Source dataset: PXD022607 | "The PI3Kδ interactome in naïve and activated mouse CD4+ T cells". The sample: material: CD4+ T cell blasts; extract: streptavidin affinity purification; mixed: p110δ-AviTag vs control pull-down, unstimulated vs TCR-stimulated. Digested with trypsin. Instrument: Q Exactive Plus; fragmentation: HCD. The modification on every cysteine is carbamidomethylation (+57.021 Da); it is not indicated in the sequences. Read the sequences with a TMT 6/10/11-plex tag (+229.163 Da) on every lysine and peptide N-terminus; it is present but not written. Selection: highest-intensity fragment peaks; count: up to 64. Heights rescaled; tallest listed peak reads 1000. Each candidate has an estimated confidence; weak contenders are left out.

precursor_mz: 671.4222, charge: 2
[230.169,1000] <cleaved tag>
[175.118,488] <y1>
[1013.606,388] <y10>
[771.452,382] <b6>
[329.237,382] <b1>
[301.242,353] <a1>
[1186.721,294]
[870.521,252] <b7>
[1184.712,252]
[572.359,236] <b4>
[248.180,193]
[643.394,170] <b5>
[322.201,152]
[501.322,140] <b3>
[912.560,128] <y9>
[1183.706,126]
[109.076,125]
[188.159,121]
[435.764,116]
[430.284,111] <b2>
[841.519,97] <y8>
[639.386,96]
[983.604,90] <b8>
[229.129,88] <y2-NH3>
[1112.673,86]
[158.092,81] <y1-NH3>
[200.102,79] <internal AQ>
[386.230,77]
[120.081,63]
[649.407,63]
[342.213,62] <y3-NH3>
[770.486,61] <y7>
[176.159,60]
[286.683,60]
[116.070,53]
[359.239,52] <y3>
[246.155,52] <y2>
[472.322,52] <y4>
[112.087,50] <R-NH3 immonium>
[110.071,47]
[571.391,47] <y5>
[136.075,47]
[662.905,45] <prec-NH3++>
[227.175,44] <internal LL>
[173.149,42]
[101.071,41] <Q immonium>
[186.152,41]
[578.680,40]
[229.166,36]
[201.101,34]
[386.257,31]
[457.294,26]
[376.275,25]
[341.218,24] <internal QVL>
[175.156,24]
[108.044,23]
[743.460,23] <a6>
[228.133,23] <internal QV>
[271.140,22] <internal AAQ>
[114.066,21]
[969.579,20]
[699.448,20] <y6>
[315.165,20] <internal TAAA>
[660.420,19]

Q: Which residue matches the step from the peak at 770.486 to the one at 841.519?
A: Spacing 71.033 -> alanine (A), residue mass 71.037.

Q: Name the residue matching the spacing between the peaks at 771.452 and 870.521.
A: The observed gap, 99.069, agrees with the residue mass of valine (V), 99.068.

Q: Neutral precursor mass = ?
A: Result 1340.830 Da; calc: (m/z − 1.00728) × 2.

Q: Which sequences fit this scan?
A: VTAAAQVLLAR
Confidence in the match: high

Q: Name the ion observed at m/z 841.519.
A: The peak at m/z 841.519 comes from y8, that is, the last 8 residues (AAQVLLAR), charge 1+.

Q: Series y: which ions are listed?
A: y1, y2, y3, y4, y5, y6, y7, y8, y9 and y10.

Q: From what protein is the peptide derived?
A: HECT-type E3 ubiquitin transferase (Herc1, E9PZP8), residues 3175 to 3185.

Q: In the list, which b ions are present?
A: b1, b2, b3, b4, b5, b6, b7 and b8.